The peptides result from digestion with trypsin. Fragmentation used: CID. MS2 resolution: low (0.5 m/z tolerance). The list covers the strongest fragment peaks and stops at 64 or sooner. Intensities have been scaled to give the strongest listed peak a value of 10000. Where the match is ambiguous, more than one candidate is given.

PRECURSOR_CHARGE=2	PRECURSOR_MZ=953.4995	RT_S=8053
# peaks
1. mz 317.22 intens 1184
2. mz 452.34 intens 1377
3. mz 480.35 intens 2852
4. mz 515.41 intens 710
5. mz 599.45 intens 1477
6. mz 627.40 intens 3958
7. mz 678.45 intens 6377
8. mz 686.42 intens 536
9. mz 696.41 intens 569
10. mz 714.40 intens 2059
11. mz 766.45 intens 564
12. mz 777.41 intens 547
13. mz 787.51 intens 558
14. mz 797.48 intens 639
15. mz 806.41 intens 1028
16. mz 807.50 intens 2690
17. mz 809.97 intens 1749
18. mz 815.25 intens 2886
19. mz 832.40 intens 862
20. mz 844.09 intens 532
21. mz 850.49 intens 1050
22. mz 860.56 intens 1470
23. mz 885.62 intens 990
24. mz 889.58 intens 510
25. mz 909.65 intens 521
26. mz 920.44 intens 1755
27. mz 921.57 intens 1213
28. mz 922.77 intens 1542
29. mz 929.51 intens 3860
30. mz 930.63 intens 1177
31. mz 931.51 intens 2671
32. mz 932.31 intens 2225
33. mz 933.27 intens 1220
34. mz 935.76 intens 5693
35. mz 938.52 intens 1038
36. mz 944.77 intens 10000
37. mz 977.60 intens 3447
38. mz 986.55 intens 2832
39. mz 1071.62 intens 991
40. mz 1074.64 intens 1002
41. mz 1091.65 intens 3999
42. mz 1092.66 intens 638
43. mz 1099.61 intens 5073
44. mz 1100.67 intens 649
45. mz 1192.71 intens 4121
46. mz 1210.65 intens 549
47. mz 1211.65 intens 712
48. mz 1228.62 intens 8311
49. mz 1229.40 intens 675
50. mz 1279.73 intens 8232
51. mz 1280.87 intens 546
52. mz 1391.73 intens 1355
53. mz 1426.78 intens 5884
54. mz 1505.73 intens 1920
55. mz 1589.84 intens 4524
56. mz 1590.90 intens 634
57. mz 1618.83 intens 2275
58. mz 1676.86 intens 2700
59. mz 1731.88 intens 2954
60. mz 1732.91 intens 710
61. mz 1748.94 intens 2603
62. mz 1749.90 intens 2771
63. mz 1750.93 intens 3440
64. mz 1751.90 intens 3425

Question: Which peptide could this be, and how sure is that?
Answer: [+229.1629]-SYFSTNGIEYNIIR
Posterior probability: 0.99

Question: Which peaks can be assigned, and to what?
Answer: b1 at 317.22 | a2 at 452.34 | b2 at 480.35 | y4 at 515.41 | a3 at 599.45 | b3 at 627.40 | y5 at 678.45 | a4 at 686.42 | b4-18 at 696.41 | b4 at 714.40 | a5 at 787.51 | b5-18 at 797.48 | y6 at 807.50 | y7 at 920.44 | y7 13C at 921.57 | b6 at 929.51 | b6 13C at 930.63 | p-18^2+ at 944.77 | y8 at 977.60 | b7 at 986.55 | a8 at 1071.62 | y9-17 at 1074.64 | y9 at 1091.65 | y9 13C at 1092.66 | b8 at 1099.61 | b8 13C at 1100.67 | y10 at 1192.71 | b9-18 at 1210.65 | b9-17 at 1211.65 | b9 at 1228.62 | y11 at 1279.73 | y11 13C at 1280.87 | b10 at 1391.73 | y12 at 1426.78 | b11 at 1505.73 | y13 at 1589.84 | b12 at 1618.83 | b13 at 1731.88 | b13 13C at 1732.91

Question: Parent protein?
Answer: Lysosomal acid glucosylceramidase (Gba1, P17439), residues 126 to 139.

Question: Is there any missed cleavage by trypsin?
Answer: None.

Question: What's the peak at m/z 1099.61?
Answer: The signal at m/z 1099.61 is annotated b8: the first 8 residues (SYFSTNGI), charge 1+.